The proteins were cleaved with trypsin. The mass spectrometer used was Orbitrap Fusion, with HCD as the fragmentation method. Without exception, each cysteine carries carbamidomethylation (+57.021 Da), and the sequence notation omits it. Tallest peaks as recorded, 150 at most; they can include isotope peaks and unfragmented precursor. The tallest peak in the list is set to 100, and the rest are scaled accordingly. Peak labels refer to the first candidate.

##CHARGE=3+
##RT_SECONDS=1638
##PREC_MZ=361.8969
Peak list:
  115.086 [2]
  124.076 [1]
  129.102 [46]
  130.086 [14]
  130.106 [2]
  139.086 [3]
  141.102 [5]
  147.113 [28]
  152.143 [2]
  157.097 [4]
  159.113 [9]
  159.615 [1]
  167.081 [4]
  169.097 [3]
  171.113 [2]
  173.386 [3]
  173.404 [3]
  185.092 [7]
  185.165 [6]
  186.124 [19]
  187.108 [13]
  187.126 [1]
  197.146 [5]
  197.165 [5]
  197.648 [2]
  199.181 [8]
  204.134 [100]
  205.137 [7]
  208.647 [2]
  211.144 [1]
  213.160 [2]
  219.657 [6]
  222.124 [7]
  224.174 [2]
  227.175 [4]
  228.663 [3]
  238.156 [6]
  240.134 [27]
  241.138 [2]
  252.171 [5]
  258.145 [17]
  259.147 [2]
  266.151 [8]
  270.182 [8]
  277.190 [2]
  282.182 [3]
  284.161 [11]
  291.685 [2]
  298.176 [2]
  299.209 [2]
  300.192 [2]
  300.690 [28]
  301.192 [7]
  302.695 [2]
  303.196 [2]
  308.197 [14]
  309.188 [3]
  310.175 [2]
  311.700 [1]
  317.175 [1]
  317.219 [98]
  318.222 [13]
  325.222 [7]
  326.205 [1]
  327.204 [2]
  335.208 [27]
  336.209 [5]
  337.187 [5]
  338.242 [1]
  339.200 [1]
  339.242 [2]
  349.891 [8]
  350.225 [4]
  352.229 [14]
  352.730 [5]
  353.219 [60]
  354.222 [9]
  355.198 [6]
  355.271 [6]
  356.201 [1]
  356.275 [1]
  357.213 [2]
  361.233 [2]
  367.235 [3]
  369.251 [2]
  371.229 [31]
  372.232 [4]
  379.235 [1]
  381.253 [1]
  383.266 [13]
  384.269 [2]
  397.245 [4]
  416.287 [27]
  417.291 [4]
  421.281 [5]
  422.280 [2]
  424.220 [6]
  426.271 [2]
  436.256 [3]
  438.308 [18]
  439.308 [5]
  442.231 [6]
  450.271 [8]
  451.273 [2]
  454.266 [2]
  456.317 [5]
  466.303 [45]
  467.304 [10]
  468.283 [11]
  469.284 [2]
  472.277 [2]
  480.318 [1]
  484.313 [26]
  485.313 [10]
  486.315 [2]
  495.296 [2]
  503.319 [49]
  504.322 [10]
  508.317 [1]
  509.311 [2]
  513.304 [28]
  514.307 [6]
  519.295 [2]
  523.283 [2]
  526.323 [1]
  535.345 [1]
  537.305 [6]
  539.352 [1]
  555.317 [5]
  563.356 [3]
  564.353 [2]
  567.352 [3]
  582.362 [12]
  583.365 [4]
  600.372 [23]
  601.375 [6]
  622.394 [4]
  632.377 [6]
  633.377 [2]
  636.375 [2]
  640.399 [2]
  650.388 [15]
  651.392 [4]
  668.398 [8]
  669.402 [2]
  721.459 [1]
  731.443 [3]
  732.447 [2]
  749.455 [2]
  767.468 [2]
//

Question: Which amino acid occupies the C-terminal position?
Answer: The residue is lysine (K).

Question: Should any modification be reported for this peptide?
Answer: The answer is no.

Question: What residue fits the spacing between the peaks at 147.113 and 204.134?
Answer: Gap: 57.021 | Match: glycine (G) | Residue mass: 57.021

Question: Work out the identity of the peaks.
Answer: 147.113: y1 +K; 204.134: y2 +G; 317.219: y3 +L; 159.113: y3^2+; 416.287: y4 +V; 208.647: y4^2+; 503.319: y5 +S; 600.372: y6 +P; 300.690: y6^2+; 258.145: b2 +EK; 371.229: b3 +L; 484.313: b4 +L; 668.398: b6 +PS; 767.468: b7 +V; 129.102: y1-H2O; 130.086: y1-NH3; 186.124: y2-H2O; 187.108: y2-NH3; 299.209: y3-H2O; 300.192: y3-NH3; 582.362: y6-H2O; 291.685: y6-H2O^2+; 240.134: b2-H2O; 353.219: b3-H2O; 466.303: b4-H2O; 563.356: b5-H2O; 282.182: b5-H2O^2+; 650.388: b6-H2O; 749.455: b7-H2O; 456.317: a4; 640.399: a6; 157.097: int PS-CO; 167.081: int PS-H2O; 171.113: int LG; 185.092: int PS; 185.165: int VL-CO; 199.181: int LL-CO; 211.144: int LP; 213.160: int VL; 227.175: int LL; 266.151: int PSV-H2O; 270.182: int VLG; 284.161: int PSV; 298.176: int LPS; 355.271: int KLL; 357.213: int SVLG; 397.245: int LPSV; 454.266: int PSVLG; 130.106: y1-H2O isotope; 159.615: y3^2+ isotope; 187.126: y2-H2O isotope; 205.137: y2 isotope; 241.138: b2-H2O isotope; 259.147: b2 isotope; 301.192: y6^2+ isotope; 318.222: y3 isotope; 354.222: b3-H2O isotope; 356.275: int KLL isotope; 372.232: b3 isotope; 417.291: y4 isotope; 467.304: b4-H2O isotope; 485.313: b4 isotope; 486.315: b4 2nd isotope; 504.322: y5 isotope; 583.365: y6-H2O isotope; 601.375: y6 isotope; 651.392: b6-H2O isotope; 669.402: b6 isotope

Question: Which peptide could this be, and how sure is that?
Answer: EKLLPSVLGK
Est. probability: 0.99

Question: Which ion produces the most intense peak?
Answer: The signal at m/z 204.134 corresponds to y2, namely the last 2 residues (GK), charge 1+.